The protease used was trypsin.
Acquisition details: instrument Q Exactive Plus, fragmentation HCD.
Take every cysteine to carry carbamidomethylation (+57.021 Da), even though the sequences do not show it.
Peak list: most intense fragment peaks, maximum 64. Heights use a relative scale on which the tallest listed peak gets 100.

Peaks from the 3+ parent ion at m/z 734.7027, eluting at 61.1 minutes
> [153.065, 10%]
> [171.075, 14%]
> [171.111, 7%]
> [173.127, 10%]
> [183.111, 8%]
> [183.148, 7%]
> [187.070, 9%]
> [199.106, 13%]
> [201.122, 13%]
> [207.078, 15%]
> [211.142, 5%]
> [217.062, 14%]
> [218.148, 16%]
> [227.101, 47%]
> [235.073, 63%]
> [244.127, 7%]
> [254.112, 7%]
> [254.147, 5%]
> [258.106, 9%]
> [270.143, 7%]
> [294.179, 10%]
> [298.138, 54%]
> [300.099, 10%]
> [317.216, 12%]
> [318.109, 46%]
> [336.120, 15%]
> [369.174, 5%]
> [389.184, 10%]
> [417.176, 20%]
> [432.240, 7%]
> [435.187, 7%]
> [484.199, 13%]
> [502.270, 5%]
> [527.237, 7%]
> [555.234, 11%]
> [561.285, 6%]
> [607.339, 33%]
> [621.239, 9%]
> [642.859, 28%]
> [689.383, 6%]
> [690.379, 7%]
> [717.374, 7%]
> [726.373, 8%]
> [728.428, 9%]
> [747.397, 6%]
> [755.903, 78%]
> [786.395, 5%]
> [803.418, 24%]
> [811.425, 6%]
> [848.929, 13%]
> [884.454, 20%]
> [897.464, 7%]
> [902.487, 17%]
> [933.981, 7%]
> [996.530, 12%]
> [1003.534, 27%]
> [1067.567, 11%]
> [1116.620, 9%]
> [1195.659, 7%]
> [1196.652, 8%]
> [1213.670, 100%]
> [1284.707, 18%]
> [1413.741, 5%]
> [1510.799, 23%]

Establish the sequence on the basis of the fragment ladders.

Precursor neutral mass is 2201.086 Da (m/z 734.7027, charge state 3+).

For the y series, read from the C-terminus and start from water plus a proton (19.018):
y2 218.148: +199.130 = possibly A + K
y3 317.216: +99.068 = V
y4 432.240: +115.024 = D
y5 561.285: +129.045 = E
y6 689.383: +128.098 = K
y7 803.418: +114.035 = N
y8 902.487: +99.069 = V
y9 1003.534: +101.047 = T
y10 1116.620: +113.086 = L/I
y11 1213.670: +97.050 = P
y12 1284.707: +71.037 = A
y13 1413.741: +129.034 = E
y14 1510.799: +97.058 = P
Subtract the last y ion from the whole peptide (MH+): 691.29 = a stretch of undetermined residues

b ions read from the N-terminal end; the starting point is a proton (1.007):
b2 235.073: +234.066 = possibly M(+15.99) + S
b3 336.120: +101.047 = T
b4 435.187: +99.067 = V

From b 435.187, y 1510.799 and the neutral mass: 257.11 = possibly A + W, or E + Q

What the steps support is [234.066 Da]TV[257.11 Da]PEAPLTVNKEDV[199.130 Da]; they leave the rest open. I and L are not distinguished.

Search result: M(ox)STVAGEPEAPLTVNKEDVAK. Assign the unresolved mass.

Gap 234.066 -> M(ox)S (234.067)
Gap 257.11 -> AGE (257.101)
Gap 199.130 -> AK (199.132)
Whole peptide: calculated 2201.089 Da, measured 2201.086.

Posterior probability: 99%
Interpreted peaks: 1213.670: y11 | 755.903: y14^2 | 235.073: b2 | 298.138: int PEA | 227.101: int EP | 318.109: b3-H2O | 607.339: y11^2 | 642.859: y12^2 | 1003.534: y9 | 803.418: y7 | 1510.799: y14 | 884.454: y17^2 | 417.176: b4-H2O | 1284.707: y12 | 902.487: y8 | 218.148: y2 | 336.120: b3 | 207.078: a2 | 217.062: b2-H2O | 171.075: b2-CH4SO | 201.122: y2-NH3 | 848.929: y16^2 | 199.106: int EP-CO | 317.216: y3 | 187.070: int GE | 1116.620: y10 | 258.106: int AGE | 1196.652: y11-NH3 | 171.111: int VA | 933.981: y18^2 | 183.148: int PL-CO | 435.187: b4 | 1195.659: y11-H2O | 432.240: y4 | 747.397: y14-NH3^2 | 561.285: y5 | 689.383: y6 | 811.425: y15-H2O^2 | 786.395: y7-NH3 | 1413.741: y13 | 211.142: int PL | 502.270: y9^2